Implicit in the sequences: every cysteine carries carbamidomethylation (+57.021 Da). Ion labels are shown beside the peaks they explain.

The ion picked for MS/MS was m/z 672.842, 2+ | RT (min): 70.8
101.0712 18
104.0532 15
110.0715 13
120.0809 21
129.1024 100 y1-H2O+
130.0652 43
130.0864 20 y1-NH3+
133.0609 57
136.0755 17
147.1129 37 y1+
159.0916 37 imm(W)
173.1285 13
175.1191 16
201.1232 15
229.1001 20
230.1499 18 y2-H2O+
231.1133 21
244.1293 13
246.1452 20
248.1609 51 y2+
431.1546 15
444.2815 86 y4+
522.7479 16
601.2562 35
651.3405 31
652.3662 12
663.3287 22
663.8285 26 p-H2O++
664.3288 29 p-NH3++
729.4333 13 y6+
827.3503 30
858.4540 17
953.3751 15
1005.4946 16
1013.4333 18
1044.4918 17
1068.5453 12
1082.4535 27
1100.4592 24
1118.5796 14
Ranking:
* [Carbamyl]-AEDKEWVPVTK (confidence 0.35)
Precursor neutral mass: 1343.669 Da

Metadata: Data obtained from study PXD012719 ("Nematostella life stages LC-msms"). Origin (species): Nematostella vectensis. Protease for the digest: trypsin. Instrument: Q Exactive; fragmentation: HCD.